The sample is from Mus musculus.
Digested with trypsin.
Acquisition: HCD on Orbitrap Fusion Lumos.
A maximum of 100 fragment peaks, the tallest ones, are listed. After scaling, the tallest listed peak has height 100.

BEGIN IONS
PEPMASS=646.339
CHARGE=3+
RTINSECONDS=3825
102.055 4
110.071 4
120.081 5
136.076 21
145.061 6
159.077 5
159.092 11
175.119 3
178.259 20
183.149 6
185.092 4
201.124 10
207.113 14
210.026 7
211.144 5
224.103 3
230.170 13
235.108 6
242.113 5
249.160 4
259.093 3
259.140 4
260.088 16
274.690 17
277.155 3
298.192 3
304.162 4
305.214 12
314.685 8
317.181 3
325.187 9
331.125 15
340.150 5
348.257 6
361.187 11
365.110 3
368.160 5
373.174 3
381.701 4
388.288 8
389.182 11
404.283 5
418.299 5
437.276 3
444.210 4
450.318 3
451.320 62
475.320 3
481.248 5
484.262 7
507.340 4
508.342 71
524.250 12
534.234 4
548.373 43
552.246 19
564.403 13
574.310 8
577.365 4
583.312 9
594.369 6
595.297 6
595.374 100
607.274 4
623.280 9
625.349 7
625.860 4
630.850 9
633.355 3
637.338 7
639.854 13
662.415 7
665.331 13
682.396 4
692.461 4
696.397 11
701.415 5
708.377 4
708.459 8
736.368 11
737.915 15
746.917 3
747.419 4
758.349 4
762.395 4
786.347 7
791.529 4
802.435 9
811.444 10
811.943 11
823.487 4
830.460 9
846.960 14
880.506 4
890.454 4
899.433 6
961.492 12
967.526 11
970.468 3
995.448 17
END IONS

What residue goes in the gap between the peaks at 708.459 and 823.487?
Spacing 115.028 -> aspartate (D), residue mass 115.027.

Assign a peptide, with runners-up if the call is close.
YAPSGFYIASGDISGK[TMTpro]
Estimated probability: 99%

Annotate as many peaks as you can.
120.081 F immonium
136.076 Y immonium
207.113 a2
224.103 internal PSG-H2O
235.108 b2
242.113 internal PSG
260.088 internal SGD
298.192 y3^2
305.214 whole tag
331.125 internal ASGD
368.160 internal GFY
373.174 internal SGDI
389.182 internal PSGF
451.320 y1
481.248 internal GFYI
508.342 y2
552.246 internal PSGFY
577.365 y3-H2O
595.374 y3
623.280 b6
665.331 internal PSGFYI
708.459 y4
758.349 a7
786.347 b7
823.487 y5
880.506 y6
899.433 b8
970.468 b9

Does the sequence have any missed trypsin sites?
None present.

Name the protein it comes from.
WD repeat-containing protein 1 (Wdr1, O88342), residues 66 to 81.